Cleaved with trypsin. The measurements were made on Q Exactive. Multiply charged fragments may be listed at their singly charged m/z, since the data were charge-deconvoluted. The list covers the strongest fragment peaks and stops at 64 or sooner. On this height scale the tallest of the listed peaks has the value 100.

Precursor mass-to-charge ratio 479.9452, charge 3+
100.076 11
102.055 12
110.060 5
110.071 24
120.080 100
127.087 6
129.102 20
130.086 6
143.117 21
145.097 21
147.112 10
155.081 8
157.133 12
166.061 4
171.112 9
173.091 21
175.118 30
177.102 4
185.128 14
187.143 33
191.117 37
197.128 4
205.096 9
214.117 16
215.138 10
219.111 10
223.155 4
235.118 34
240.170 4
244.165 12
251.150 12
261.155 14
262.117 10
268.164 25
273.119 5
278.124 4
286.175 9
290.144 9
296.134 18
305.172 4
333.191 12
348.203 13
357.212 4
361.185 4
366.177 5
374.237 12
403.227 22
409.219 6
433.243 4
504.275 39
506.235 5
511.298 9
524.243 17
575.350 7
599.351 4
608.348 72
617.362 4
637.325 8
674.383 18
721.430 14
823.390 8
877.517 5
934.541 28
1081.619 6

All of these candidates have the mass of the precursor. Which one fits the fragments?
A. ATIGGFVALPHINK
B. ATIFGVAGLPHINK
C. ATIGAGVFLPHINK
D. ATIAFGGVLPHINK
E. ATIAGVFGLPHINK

(D)
A count of matched b and y ions gives 8 for A, 9 for B, 8 for C, 13 for D and 10 for E.

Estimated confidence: 99%
Fragment annotation:
ion	m/z
imm(H)	110.071
imm(F)	120.080
y1-H2O	129.102
y1-NH3	130.086
a2	145.097
y1	147.112
b2-H2O	155.081
IA-CO internal	157.133
b2	173.091
FG-CO internal	177.102
IA internal	185.128
TI-CO internal	187.143
AF-CO internal	191.117
TI-H2O internal	197.128
FG internal	205.096
GGV internal	214.117
TI internal	215.138
AF internal	219.111
HI-CO internal	223.155
PH internal	235.118
HI internal	251.150
y2	261.155
FGG internal	262.117
b3-H2O	268.164
b3	286.175
LPH internal	348.203
b4	357.212
FGGV internal	361.185
y3	374.237
TIAF internal	433.243
b5	504.275
y4	511.298
y5	608.348
y6	721.430
y8	877.517
y9	934.541
y10	1081.619